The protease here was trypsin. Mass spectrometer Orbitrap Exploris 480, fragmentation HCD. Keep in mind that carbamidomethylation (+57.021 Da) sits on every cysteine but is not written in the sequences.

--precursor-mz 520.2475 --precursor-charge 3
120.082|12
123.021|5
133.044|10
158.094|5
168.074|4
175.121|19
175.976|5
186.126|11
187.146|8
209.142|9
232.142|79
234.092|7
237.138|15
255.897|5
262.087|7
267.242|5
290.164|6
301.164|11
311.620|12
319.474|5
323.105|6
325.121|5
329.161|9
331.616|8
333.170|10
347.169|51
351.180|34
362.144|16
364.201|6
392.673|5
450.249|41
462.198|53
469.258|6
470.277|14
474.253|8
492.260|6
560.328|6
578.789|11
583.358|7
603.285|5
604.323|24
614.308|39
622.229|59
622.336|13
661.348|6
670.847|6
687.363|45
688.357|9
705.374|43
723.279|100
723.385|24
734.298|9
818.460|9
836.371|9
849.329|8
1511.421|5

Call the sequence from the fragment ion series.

Taking the precursor at m/z 520.2475 with its charge of 3+, we get a neutral mass of 1557.721 Da.

y ions: C-terminus first, starting mass water plus a proton (19.018):
y1 175.121: +156.103 = R
y2 232.142: +57.021 = G
y3 347.169: +115.027 = perhaps D
y4 462.198: +115.029 = D
y5 622.229: +160.031 = C(+57.02)
y6 723.279: +101.050 = T
y7 836.371: +113.092 = L/I
Remainder from the last y ion to MH+: 722.36 = a stretch that the mass alone does not identify

b fragments, read from the N-terminus, starting with one proton (1.007):
b(n) 351.180: +350.173 = a stretch that the mass alone does not identify
b(n) 450.249: +99.069 = V
b(n) 622.336: +172.087 = possibly A + T (order not shown)
b(n) 723.385: +101.049 = T

Putting the steps together: [gap 350.173]V[gap 172.087]TLTCD[gap 115.027]GR. This is not a full sequence. Mass does not tell L from I, so L stands for either.

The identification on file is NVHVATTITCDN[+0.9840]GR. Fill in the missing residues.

The gap of 350.173 is NVH, calculated 350.170.
The gap of 172.087 is AT, calculated 172.085.
The gap of 115.027 is N[+0.9840], calculated 115.027.
Total: 1557.721 Da calculated, 1557.721 Da from the precursor.

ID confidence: confident
Peaks accounted for:
- y1, 175.121
- y2, 232.142
- y3, 347.169
- y4, 462.198
- y5, 622.229
- y5²⁺, 311.620
- y6, 723.279
- y6²⁺, 362.144
- y7, 836.371
- b3, 351.180
- b4, 450.249
- b6, 622.336
- b7, 723.385
- b9²⁺, 469.258
- y1-NH3, 158.094
- y3-H2O, 329.161
- b3-H2O, 333.170
- b6-H2O, 604.323
- b7-H2O, 705.374
- b8-H2O, 818.460
- a2, 186.126
- int. VH-CO, 209.142
- int. TC-CO, 234.092
- int. VH, 237.138
- int. TC, 262.087
- Imm-C(cam), 133.044